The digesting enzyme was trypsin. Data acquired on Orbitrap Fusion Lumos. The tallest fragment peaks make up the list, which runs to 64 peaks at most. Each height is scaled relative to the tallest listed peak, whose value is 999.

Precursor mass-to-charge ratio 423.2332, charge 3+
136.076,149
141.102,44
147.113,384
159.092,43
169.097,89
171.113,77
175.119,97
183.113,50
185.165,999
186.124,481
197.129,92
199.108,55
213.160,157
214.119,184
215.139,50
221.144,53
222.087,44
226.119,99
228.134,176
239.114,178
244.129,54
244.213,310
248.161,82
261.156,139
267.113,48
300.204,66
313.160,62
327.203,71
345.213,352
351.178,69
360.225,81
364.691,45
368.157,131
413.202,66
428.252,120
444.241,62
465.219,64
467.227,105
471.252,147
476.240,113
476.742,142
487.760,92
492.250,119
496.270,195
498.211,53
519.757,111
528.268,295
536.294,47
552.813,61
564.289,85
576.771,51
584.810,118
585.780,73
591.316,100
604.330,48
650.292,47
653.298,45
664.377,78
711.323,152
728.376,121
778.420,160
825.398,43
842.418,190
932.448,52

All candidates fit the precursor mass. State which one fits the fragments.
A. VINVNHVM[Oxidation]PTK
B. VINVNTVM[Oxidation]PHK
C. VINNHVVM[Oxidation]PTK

Answer: A (VINVNHVM[Oxidation]PTK). In terms of matched b and y ions, the counts are 13 for A, 9 for B and 10 for C.

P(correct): 99%
Annotation:
* 147.113 = y1
* 248.161 = y2
* 345.213 = y3
* 492.250 = y4
* 591.316 = y5
* 728.376 = y6
* 364.691 = y6++
* 842.418 = y7
* 471.252 = y8++
* 528.268 = y9++
* 584.810 = y10++
* 213.160 = b2
* 327.203 = b3
* 428.252 = y4-CH4SO
* 664.377 = y6-CH4SO
* 778.420 = y7-CH4SO
* 825.398 = y7-NH3
* 413.202 = y7-NH3++
* 496.270 = y9-CH4SO++
* 519.757 = y9-NH3++
* 552.813 = y10-CH4SO++
* 185.165 = a2
* 171.113 = PT-CO internal
* 186.124 = NV-CO internal
* 199.108 = PT internal
* 214.119 = NV internal
* 228.134 = IN internal
* 351.178 = VNH internal
* 465.219 = NVNH internal
* 498.211 = NHVM[Oxidation] internal